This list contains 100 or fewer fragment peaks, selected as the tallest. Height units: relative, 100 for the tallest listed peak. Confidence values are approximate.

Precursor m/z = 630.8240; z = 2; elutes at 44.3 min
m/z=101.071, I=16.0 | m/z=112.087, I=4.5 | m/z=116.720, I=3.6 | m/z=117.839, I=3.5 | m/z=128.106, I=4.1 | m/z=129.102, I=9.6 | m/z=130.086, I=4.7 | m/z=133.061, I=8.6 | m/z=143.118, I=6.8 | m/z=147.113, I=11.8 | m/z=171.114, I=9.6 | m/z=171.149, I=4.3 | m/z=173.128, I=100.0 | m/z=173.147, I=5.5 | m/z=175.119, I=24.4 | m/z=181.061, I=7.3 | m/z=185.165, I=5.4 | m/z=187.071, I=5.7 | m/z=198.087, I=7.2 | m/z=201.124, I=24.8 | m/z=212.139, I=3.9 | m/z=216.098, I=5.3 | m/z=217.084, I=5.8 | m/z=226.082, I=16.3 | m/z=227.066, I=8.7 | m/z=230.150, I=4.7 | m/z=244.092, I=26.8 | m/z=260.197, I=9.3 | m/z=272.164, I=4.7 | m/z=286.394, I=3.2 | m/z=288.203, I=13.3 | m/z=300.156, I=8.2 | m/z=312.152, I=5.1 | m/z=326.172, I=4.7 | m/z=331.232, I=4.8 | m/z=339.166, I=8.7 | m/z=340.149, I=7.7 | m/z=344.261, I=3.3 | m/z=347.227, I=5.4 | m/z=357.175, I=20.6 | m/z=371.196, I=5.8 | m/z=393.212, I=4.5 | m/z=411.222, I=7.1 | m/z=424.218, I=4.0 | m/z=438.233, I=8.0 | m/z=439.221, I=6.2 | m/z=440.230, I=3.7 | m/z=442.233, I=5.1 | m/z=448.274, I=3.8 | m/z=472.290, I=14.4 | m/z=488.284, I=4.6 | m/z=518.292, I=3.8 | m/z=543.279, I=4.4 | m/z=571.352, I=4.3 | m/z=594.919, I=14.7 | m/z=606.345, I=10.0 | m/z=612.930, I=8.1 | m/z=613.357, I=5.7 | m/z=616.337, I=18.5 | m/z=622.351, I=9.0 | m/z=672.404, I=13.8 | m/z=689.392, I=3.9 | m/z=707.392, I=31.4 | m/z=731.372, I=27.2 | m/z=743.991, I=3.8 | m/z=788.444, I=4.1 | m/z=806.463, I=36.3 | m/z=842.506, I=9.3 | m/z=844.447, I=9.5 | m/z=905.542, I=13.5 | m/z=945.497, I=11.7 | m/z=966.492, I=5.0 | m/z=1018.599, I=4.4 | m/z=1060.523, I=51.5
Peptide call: TVDTIDQAIER
Probability correct: 0.99
Runners-up: -
PTMs: none; Theoretical neutral mass: 1259.6357 Da; Error: -1.8 ppm; Explained intensity: 40%; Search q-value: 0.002; From protein: 6,7-dimethyl-8-ribityllumazine synthase (ribE, A0A191W5V5); Position in protein: 118-128; Specificity: one end was not made by the enzyme; Order not shown by the fragments: T1-V2, A8-E10
Ions assigned: 101.071 [immonium Q] | 112.087 [immonium R-NH3] | 173.128 [a2] | 175.119 [y1] | 201.124 [b2] | 300.156 [y5-NH3^2+] | 357.175 [int(IDQ)] | 488.284 [y4] | 616.337 [y5] | 731.372 [y6] | 844.447 [y7] | 945.497 [y8] | 1060.523 [y9]

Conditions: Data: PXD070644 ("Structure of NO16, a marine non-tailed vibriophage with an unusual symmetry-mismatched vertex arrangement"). Species in the dataset: Vibrio anguillarum and Elsinorevirus NO16. Conditions of this sample: strain: NO16; material: purified virions; extract: S-Trap trypsin digestion; genome: MH730557. The enzyme used for digestion was trypsin. Instrument = Orbitrap Exploris 240; fragmentation = HCD.